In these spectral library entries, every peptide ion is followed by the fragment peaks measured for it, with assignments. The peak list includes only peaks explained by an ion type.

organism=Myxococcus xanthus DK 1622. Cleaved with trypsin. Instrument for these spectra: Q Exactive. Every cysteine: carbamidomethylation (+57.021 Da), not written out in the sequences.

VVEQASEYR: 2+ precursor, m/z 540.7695
84.045/15 [immonium E-18]
101.071/13 [immonium Q]
102.056/15 [immonium E]
131.081/12 [internal AS-28]
141.066/9 [internal AS-18]
158.092/7 [y1-17]
159.076/21 [internal AS]
171.149/100 [a2]
175.119/26 [y1]
199.144/44 [b2]
201.123/7 [internal VE-28]
229.118/8 [internal VE]
338.182/20 [y2]
368.172/7 [y6-18^2]
554.259/20 [y4]
625.295/29 [y5]
735.337/24 [y6-18]
753.353/24 [y6]
864.382/9 [y7-18]
882.395/61 [y7]
Reliability: 99%

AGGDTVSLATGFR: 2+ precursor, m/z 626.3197
101.072/8 [a2]
120.081/28 [immonium F]
129.066/19 [b2]
145.097/9 [internal AT-28]
173.092/9 [internal AT]
173.128/8 [internal TV-28]
175.119/14 [y1]
183.113/6 [internal TV-18]
186.088/13 [b3]
201.124/10 [internal TV]
230.078/8 [internal GGD]
230.113/6 [internal ATG]
301.115/21 [b4]
331.126/6 [internal GGDT]
379.209/8 [y3]
402.159/10 [b5]
480.257/18 [y4]
483.217/7 [b6-18]
551.294/29 [y5]
664.379/20 [y6]
751.410/100 [y7]
850.478/34 [y8]
951.529/19 [y9]
Reliability: 99%